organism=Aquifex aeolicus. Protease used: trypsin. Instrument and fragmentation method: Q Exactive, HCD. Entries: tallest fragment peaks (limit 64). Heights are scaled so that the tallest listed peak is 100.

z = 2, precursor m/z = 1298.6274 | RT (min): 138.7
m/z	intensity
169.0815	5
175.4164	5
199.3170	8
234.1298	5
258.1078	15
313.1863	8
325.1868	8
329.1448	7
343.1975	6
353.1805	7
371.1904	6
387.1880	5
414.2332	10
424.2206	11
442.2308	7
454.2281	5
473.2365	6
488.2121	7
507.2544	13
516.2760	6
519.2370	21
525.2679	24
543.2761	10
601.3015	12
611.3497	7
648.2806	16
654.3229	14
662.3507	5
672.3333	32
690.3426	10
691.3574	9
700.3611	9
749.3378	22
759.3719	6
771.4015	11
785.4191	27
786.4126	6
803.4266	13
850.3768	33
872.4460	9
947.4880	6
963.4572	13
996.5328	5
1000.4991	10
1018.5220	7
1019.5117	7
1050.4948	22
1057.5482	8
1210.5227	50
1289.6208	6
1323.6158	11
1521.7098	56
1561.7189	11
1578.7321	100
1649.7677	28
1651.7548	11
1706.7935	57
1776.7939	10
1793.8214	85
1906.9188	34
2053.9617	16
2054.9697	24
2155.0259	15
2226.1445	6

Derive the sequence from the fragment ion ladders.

Precursor at m/z 1298.6274 and 2+, hence neutral mass 2595.240 Da.

For the y series, read from the C-terminus and start from water plus a proton (19.018):
y(n) 519.2370: +500.2192 = a gap of unknown composition
y(n) 648.2806: +129.0436 = E
y(n) 749.3378: +101.0572 = T
y(n) 850.3768: +101.0390 = T
y(n) 963.4572: +113.0804 = L/I
y(n) 1050.4948: +87.0376 = S
y(n) 1210.5227: +160.0279 = C(+57.02)
y(n) 1323.6158: +113.0931 = L/I
y(n) 1521.7098: +198.0940 = a gap (could be P + T, in either order)
y(n) 1578.7321: +57.0223 = G
y(n) 1649.7677: +71.0356 = A
y(n) 1706.7935: +57.0258 = G
y(n) 1793.8214: +87.0279 = S
y(n) 1906.9188: +113.0974 = L/I
y(n) 2155.0259: +248.1071 = a gap (could be F + T, in either order)
From the final y ion to the full peptide (MH+): 441.22 = a gap of unknown composition

b series, reading in from the N-terminus, initial value a proton (1.007):
b(n) 258.1078: +257.1005 = a gap (could be A + W, or C(+57.02) + P, or E + Q, in either order)
b(n) 371.1904: +113.0826 = L/I
b(n) 442.2308: +71.0404 = A
b(n) 543.2761: +101.0453 = T
b(n) 690.3426: +147.0665 = F
b(n) 803.4266: +113.0840 = L/I
b(n) 947.4880: +144.0614 = a gap (could be G + S, in either order)
b(n) 1018.5220: +71.0340 = A

These steps get as far as (257.1005 Da)LATFLSGAG(198.0940 Da)LC(+57.02)SLTTE(500.2192 Da), leaving the gaps open. Leu and Ile weigh the same, so both are written L.

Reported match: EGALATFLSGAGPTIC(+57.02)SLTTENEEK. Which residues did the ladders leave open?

EGA weighs 257.101, for the gap of 257.1005.
PT weighs 198.100, for the gap of 198.0940.
NEEK weighs 500.223, for the gap of 500.2192.
Whole peptide: calculated 2595.237 Da, measured 2595.240.

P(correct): 99%
Matched peaks: 1578.7321 [y14]; 1793.8214 [y17]; 1706.7935 [y16]; 1521.7098 [y13]; 1210.5227 [y10]; 1906.9188 [y18]; 850.3768 [y7]; 672.3333 [b7-18]; 1649.7677 [y15]; 785.4191 [b8-18]; 525.2679 [b6-18]; 2054.9697 [y19 isotope]; 749.3378 [y6]; 1050.4948 [y9]; 519.2370 [y4]; 2053.9617 [y19]; 648.2806 [y5]; 258.1078 [b3]; 2155.0259 [y20]; 803.4266 [b8]; 963.4572 [y8]; 1561.7189 [y14-17]; 424.2206 [b5-18]; 1323.6158 [y11]; 690.3426 [b7]; 414.2332 [a5]; 1776.7939 [y17-17]; 1000.4991 [b11-18]; 543.2761 [b6]; 872.4460 [b9-18]; 313.1863 [GALA internal]; 1057.5482 [b12-18]; 353.1805 [b4-18]; 442.2308 [b5]; 1018.5220 [b11]; 947.4880 [b10]; 343.1975 [a4]; 1289.6208 [p-18^2+]; 371.1904 [b4]; 662.3507 [a7]; 387.1880 [y3-18]